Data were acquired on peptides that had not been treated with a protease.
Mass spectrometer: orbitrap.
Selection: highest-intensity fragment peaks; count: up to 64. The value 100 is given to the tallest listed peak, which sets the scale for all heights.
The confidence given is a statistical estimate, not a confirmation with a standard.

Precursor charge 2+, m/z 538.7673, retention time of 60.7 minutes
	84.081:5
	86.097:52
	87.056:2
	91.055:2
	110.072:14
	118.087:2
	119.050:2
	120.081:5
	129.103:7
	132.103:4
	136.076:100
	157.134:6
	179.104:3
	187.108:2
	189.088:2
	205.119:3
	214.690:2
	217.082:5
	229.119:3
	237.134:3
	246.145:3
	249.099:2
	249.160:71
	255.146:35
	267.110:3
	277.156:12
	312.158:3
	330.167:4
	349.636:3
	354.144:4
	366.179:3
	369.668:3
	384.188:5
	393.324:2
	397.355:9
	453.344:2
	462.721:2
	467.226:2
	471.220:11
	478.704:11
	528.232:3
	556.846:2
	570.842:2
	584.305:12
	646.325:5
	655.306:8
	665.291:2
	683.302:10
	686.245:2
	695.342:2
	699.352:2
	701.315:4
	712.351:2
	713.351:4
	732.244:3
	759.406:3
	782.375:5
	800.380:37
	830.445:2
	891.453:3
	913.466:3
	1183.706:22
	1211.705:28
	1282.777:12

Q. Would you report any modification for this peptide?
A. No, there is none to report.

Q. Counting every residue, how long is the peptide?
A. 9 residues.

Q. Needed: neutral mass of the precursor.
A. The calculation (m/z − 1.00728) × 2 returns 1075.520 Da.

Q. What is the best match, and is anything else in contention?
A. YLSELSEHV
Estimated confidence: secure

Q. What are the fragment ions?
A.
mz,ion
86.097,immonium L/I
110.072,immonium H
118.087,y1
136.076,immonium Y
189.088,int SE-CO
217.082,int SE
237.134,y2-H2O
249.099,int EH-H2O
249.160,a2
255.146,y2
267.110,int EH
277.156,b2
312.158,int LSE-H2O
330.167,int LSE
354.144,int SEH
366.179,y3-H2O
384.188,y3
467.226,int LSEH
471.220,y4
584.305,y5
695.342,y6-H2O
713.351,y6
782.375,y7-H2O
800.380,y7
913.466,y8

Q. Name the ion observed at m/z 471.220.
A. m/z 471.220 is labelled y4, which refers to the last 4 residues (SEHV), charge 1+.

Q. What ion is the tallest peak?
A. The peak at m/z 136.076 is immonium Y: the immonium ion of tyrosine.